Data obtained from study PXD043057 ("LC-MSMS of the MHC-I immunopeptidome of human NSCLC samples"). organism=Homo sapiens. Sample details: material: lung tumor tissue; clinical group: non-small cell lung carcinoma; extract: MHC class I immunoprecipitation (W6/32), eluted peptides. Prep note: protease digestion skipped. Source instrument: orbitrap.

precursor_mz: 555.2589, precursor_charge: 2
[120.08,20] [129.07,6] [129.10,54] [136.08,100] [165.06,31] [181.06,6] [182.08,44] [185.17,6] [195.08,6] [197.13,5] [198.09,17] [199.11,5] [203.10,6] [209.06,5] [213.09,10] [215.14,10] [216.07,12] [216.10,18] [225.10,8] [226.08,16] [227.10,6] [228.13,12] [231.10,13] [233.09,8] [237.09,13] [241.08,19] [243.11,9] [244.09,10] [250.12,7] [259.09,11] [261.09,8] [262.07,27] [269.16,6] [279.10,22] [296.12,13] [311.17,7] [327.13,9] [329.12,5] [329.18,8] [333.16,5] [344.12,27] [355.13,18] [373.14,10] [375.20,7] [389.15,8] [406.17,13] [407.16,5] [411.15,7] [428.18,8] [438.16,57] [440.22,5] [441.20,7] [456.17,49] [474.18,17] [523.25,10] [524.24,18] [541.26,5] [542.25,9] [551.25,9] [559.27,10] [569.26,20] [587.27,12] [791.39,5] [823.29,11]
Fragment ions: 182.08 y1+ +Y, 296.12 y2+ +N, 523.25 y4+ +VQ, 259.09 b2+ +EE, 373.14 b3+ +N, 474.18 b4+ +T, 587.27 b5+ +L, 279.10 y2-NH3+, 406.17 y3-H2O+, 407.16 y3-NH3+, 241.08 b2-H2O+, 355.13 b3-H2O+, 456.17 b4-H2O+, 569.26 b5-H2O+, 231.10 a2+, 559.27 a5+, 311.17 int. NTL-H2O, 329.18 int. NTL, 136.08 Y immonium
Rank 1: EENTLVQNY
Posterior probability: 0.99
Other contenders: none
PTMs: none | Chemical formula: C47H72N12O19 | Calculated monoisotopic mass: 1108.5037 Da | Precursor error: -0.4 ppm | Cleavages seen: 6 of 8 | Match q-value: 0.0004 | Taxon: Homo sapiens | Measured neutral mass: 1108.503 Da